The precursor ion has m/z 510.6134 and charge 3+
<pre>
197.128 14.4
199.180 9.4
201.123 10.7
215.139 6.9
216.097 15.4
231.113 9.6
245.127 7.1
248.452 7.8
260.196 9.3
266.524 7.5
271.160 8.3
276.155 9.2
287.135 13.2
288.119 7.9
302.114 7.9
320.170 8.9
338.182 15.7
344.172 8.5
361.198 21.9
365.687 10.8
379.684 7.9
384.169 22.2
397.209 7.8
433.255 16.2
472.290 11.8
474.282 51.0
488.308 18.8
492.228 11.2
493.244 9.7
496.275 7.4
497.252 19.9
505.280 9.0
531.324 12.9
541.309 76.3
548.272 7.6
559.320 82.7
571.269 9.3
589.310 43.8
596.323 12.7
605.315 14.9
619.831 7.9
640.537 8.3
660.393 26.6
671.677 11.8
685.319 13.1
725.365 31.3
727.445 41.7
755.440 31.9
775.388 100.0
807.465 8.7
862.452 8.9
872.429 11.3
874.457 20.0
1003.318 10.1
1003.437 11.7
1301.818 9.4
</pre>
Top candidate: RTTLSPVWDLWR, probability 99%
Calculated mass: 1528.8150 Da | Error: +2.2 ppm | Explained intensity: 55% | Bonds covered: 7 of 11 | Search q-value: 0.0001 | Protein: Chlorophyllide reductase subunit Z (bchZ, Q8KAN1) | Organism: Chlorobaculum tepidum | Order not fixed by the main ion series: R1-L4, W11-R12
Marked peaks: [(361.198, "y2"), (474.282, "y3"), (589.310, "y4"), (775.388, "y5"), (874.457, "y6"), (472.290, "b4"), (559.320, "b5"), (755.440, "b7"), (344.172, "y2-NH3"), (379.684, "y5-NH3++"), (541.309, "b5-H2O"), (271.160, "b5-H2O++"), (531.324, "a5"), (727.445, "a7"), (197.128, "int PV"), (201.123, "int LS"), (215.139, "int TL"), (302.114, "int WD")]
Further peaks fit a co-eluting peptide: M(ox)VHIVEFTADLIK, 3+, precursor 511.28. Ions: y2 260.196, b3 384.169, y4 488.308, b4 497.252, b5 596.323, y6 660.393, b6 725.365, y7 807.465, b7 872.429

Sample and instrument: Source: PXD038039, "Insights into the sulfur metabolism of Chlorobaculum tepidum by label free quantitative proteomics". This one is from Chlorobaculum tepidum TLS. Conditions of this sample: material: whole cell lysate; time: 20 hours post incubation. Cleavage enzyme: trypsin. MS/MS fragmentation: HCD.